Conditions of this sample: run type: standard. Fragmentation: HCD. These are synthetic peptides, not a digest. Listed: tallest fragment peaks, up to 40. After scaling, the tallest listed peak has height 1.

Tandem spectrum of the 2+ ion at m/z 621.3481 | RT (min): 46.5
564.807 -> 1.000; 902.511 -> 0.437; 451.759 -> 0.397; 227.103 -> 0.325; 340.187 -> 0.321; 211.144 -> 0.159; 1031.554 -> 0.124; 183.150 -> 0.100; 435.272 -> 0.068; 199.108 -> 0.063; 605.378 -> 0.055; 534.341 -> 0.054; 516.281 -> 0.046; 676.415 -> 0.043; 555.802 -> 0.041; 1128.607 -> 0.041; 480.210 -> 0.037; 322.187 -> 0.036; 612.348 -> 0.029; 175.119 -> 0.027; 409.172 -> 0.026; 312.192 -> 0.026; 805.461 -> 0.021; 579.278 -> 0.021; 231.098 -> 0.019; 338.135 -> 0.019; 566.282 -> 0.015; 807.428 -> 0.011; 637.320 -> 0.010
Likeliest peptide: IPEPEAAVLFR, secure, 99%
PTMs: none
Calculated monoisotopic mass: 1240.6816 Da
Mass error: +0.1 ppm
Bond coverage: 10 of 10
Explained peaks:
564.807 -> 1.000 y10++; 902.511 -> 0.437 y8; 451.759 -> 0.397 y8++; 227.103 -> 0.325 PE internal; 340.187 -> 0.321 b3; 211.144 -> 0.159 b2; 1031.554 -> 0.124 y9; 183.150 -> 0.100 a2; 435.272 -> 0.068 y3; 199.108 -> 0.063 PE-CO internal; 605.378 -> 0.055 y5; 534.341 -> 0.054 y4; 516.281 -> 0.046 y9++; 676.415 -> 0.043 y6; 555.802 -> 0.041 y10-H2O++; 1128.607 -> 0.041 y10; 480.210 -> 0.037 ?; 322.187 -> 0.036 y2; 612.348 -> 0.029 precursor-H2O++; 175.119 -> 0.027 y1; 409.172 -> 0.026 ?; 312.192 -> 0.026 a3; 805.461 -> 0.021 y7; 579.278 -> 0.021 ?; 231.098 -> 0.019 ?; 338.135 -> 0.019 ?; 566.282 -> 0.015 b5; 807.428 -> 0.011 b8; 637.320 -> 0.010 b6